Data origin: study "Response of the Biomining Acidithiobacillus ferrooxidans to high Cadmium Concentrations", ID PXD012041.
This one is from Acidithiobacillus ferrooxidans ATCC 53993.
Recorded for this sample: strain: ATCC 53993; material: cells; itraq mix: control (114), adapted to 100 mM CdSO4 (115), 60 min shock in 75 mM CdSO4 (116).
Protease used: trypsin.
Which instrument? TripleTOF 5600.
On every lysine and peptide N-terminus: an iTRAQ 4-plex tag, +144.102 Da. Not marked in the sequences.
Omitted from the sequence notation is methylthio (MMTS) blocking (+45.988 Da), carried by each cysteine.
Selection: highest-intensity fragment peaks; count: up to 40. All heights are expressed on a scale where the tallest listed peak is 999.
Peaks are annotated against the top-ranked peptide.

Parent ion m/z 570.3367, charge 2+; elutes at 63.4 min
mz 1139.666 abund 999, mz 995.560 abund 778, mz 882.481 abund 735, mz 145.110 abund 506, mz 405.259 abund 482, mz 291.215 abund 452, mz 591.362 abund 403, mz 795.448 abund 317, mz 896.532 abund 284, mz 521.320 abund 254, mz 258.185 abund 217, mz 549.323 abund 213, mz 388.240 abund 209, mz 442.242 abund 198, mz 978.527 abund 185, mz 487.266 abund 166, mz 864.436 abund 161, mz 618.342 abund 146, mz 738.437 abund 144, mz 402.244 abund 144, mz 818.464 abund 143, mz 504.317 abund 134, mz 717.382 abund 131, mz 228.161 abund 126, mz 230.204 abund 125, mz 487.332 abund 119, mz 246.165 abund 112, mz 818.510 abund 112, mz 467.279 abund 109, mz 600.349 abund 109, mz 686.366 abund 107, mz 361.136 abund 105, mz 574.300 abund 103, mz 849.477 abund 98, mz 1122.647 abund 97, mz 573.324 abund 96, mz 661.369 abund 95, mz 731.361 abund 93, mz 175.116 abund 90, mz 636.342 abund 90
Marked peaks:
parent: 1139.666
y7: 882.481
tag ion: 145.110
y2: 405.259
y1: 291.215
y4: 591.362
y6: 795.448
a4: 521.320
b4: 549.323
b5-H2O: 618.342
y5: 738.437
b3: 402.244
y3: 504.317
b5: 636.342
Top hit: ISGFSVNK
Match probability: 0.99
Chemical formula: C46[13C]6H86N12[15N]2O14; Calculated mass: 1138.6590 Da; Backbone bonds with an ion: 7 of 7; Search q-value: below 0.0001; Protein match: NAD(P)/FAD-dependent oxidoreductase (DN052_06865, A0A2W1KJS3); Location: 221-228; Species: Acidithiobacillus ferrooxidans; Precursor neutral mass: 1138.659 Da